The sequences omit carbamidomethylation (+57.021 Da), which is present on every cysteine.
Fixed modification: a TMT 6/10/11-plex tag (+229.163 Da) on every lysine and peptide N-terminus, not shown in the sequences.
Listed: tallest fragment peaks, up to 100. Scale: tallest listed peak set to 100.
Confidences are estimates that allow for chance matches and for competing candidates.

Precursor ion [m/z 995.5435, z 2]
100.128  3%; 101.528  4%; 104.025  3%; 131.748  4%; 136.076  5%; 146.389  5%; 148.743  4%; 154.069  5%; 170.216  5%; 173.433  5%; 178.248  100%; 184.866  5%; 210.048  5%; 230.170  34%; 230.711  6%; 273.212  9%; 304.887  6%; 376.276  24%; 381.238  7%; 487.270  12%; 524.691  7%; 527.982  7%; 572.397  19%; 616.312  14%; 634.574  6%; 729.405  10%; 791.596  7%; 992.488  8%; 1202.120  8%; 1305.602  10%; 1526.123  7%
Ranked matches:
1. AADELMCIDGIPVK, probability 90%
Calculated monoisotopic mass: 1989.0681 Da | Cleavages seen: 6 of 13 | From protein: Membrane-associated guanylate kinase, WW and PDZ domain-containing protein 3 (MAGI3, Q5TCQ9) | Residues: 769-782 | Measured neutral mass: 1989.072 Da
Ion assignments: 230.170 intact tag | 376.276 y1 | 572.397 y3 | 616.312 b4 | 487.270 b3 | 1305.602 b10 | 729.405 b5 | 273.212 a1

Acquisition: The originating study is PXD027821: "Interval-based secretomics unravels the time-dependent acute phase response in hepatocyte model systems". The origin of the sample is Homo sapiens. Sample conditions: material: secretome (cell culture supernatant). Proteins were digested with trypsin. The measurements were made on Q Exactive.